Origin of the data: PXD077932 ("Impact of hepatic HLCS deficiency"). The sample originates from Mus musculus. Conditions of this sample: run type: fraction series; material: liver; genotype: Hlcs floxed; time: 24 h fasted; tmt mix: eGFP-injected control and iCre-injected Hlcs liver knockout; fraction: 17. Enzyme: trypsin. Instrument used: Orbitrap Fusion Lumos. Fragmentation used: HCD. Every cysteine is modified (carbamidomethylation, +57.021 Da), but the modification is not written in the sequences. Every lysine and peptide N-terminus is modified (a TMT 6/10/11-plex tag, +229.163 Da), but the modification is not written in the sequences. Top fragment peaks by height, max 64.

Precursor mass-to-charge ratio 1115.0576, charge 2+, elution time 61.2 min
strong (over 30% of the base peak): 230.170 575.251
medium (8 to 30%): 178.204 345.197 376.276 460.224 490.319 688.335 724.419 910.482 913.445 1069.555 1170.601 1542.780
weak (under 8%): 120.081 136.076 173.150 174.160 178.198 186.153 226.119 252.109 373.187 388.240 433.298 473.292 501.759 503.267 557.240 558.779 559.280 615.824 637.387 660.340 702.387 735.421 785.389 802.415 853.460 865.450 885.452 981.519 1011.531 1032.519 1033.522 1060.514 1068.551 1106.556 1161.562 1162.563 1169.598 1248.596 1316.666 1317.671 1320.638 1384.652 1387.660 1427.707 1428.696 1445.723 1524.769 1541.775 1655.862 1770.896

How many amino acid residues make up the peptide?
16 residues in total.

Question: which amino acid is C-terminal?
Lysine, K.

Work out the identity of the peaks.
120.081 immonium F; 226.119 internal-PQ; 230.170 whole tag; 345.197 b1; 373.187 internal-PQF; 376.276 y1; 460.224 b2; 473.292 y2-NH3; 490.319 y2; 557.240 b3-H2O; 575.251 b3; 637.387 y3; 660.340 a4; 688.335 b4; 724.419 y4; 785.389 b5; 853.460 y5; 885.452 y14^2+; 910.482 y6; 913.445 b6; 981.519 y7; 1032.519 a7; 1033.522 a7 M+1; 1060.514 b7; 1068.551 y8; 1069.555 y8 M+1; 1161.562 b8; 1169.598 y9; 1170.601 y9 M+1; 1248.596 b9; 1316.666 y10; 1317.671 y10 M+1; 1427.707 y11-NH3; 1541.775 y12

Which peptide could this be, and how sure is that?
DDDLPQFTSAGESFNK
Reliability: 99%

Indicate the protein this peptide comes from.
Cytosol aminopeptidase (Lap3, Q9CPY7), residues 46 to 61.

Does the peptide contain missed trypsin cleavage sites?
Missed cleavages: none.